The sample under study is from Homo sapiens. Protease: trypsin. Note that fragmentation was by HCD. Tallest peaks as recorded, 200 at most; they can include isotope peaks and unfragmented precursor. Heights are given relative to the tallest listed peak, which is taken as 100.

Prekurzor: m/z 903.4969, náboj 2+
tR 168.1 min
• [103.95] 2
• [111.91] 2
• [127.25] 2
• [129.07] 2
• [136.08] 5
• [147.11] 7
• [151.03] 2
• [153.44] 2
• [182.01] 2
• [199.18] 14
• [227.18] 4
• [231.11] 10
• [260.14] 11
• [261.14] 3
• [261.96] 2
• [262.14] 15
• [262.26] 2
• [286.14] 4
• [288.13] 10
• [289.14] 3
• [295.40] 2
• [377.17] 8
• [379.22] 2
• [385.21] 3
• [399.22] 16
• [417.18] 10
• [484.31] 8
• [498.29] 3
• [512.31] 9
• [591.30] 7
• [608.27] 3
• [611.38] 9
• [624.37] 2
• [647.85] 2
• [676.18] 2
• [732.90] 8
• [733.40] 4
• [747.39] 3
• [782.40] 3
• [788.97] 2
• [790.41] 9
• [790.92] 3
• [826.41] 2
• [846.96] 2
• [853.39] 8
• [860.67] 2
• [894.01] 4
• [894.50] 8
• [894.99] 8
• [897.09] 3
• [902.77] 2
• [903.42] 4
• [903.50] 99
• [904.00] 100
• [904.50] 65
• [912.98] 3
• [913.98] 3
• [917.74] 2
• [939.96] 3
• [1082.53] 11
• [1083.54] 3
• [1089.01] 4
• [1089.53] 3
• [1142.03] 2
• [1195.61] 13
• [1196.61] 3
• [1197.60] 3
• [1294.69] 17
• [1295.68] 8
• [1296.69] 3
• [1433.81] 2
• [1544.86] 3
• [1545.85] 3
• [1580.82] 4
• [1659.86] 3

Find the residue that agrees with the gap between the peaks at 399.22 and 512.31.
Peak-to-peak difference 113.09; matches leucine or isoleucine (L/I), residue mass 113.08.

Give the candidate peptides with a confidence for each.
1. LIDGIVLTKFDTIDDK, 99%

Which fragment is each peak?
* 903.50 = parent++
* 1294.69 = y(11)
* 399.22 = b(4)
* 262.14 = y(2)
* 199.18 = a(2)
* 1195.61 = y(10)
* 1082.53 = y(9)
* 512.31 = b(5)
* 611.38 = b(6)
* 790.41 = y(14)++
* 732.90 = y(13)++
* 377.17 = y(3)
* 853.39 = y(7)
* 894.50 = parent-H2O++
* 894.99 = parent-H2O++ isotope
* 484.31 = a(5)
* 591.30 = y(5)
* 147.11 = y(1)
* 733.40 = y(13)++ isotope
* 286.14 = internal-IDG
* 227.18 = b(2)
* 1544.86 = b(14)
* 1196.61 = y(10) isotope
* 1083.54 = y(9) isotope
* 790.92 = y(14)++ isotope
* 1659.86 = b(15)
* 1545.85 = b(14) isotope
* 385.21 = internal-DGIV
* 647.85 = y(11)++
* 846.96 = y(15)++

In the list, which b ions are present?
b2, b4, b5, b6, b14 and b15.

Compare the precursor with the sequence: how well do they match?
Error -1.7 ppm vs. calculated m/z 903.4984.

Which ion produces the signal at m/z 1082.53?
Assignment for m/z 1082.53: y(9), i.e. the last 9 residues (TKFDTIDDK), charge 1+.